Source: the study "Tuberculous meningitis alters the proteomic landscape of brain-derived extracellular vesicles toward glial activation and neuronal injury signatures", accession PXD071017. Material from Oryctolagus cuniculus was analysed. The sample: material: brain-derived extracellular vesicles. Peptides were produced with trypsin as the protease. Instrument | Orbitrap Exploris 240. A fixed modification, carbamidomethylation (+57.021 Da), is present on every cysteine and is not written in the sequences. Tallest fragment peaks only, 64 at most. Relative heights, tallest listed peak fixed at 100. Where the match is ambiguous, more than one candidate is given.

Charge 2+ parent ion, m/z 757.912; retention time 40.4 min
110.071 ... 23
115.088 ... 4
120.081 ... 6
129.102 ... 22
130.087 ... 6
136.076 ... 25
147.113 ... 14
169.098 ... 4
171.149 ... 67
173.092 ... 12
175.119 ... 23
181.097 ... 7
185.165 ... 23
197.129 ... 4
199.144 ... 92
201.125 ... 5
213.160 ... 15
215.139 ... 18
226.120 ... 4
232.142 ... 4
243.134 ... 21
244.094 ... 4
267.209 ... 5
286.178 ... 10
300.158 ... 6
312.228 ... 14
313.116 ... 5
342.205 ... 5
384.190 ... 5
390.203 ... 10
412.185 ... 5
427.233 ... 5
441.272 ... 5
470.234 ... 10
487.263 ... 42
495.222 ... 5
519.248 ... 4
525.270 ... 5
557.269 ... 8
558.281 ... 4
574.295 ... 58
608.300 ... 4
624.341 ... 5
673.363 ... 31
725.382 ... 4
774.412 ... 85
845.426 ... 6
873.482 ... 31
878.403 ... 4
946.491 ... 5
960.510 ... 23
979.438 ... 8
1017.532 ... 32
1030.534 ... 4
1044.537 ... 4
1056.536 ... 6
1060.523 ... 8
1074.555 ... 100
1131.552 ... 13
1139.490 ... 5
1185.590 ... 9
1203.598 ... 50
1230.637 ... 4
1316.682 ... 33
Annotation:
y1	175.119
y2	232.142
y5	487.263
y6	574.295
y7	673.363
y8	774.412
y9	873.482
y10	960.510
y11	1017.532
y12	1074.555
y13	1203.598
y14	1316.682
b2	199.144
b3	312.228
b4	441.272
y5-NH3	470.234
y6-NH3	557.269
y12-H2O	1056.536
y13-H2O	1185.590
b7-H2O	624.341
a2	171.149
internal VL-CO	185.165
internal VT	201.125
internal VL	213.160
internal LE-CO	215.139
internal LE	243.134
internal EGG	244.094
internal LEG	300.158
internal VLE	342.205
Top hit: VVLEGGSVTVSPGTGR (0.99)
Calculated mass: 1513.8100 Da
Intensity explained: 76%
Cleavages seen: 12 of 15
Species: Oryctolagus cuniculus
Observed mass: 1513.809 Da
Order not shown by the fragments: P12-T14